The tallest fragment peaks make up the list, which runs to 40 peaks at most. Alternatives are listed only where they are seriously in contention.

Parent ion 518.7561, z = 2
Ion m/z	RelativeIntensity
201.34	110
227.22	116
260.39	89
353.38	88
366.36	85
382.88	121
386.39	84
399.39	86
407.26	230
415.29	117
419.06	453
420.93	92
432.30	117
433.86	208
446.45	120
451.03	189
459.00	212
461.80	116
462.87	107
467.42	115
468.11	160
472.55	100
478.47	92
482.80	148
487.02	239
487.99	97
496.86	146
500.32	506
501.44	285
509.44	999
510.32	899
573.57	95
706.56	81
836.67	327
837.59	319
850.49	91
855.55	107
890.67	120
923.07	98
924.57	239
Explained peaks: 260.39 = y2 +LK, 446.45 = y4 +DA, 836.67 = y7 +DM(ox)Q, 419.06 = y7(2+), 201.34 = b2 +LS, 706.56 = b6, 890.67 = b8 +AL, 573.57 = b5-H2O, 509.44 = precursor-H2O(2+)
What it could be:
  LSDM(ox)QDALK (98%)
Calculated mass: 1035.4907 Da
Share of listed intensity explained: 30%
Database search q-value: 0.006
From protein: ribonuclease T2 (M408DRAFT_260268, A0A0C2WZJ5)
Neutral mass: 1035.498 Da

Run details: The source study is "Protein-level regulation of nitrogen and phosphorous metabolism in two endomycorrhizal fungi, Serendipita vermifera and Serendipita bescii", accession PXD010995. The sample analysed here came from Serendipita vermifera MAFF 305830. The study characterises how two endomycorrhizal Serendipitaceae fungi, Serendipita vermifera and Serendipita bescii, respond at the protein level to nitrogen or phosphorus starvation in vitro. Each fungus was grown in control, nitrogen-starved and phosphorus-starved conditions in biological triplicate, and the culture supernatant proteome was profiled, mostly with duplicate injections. The sample: method: 2D LC-MS/MS, LTQ Orbitrap. The digesting enzyme was trypsin. Low-resolution MS/MS; allow 0.5 m/z on fragment masses.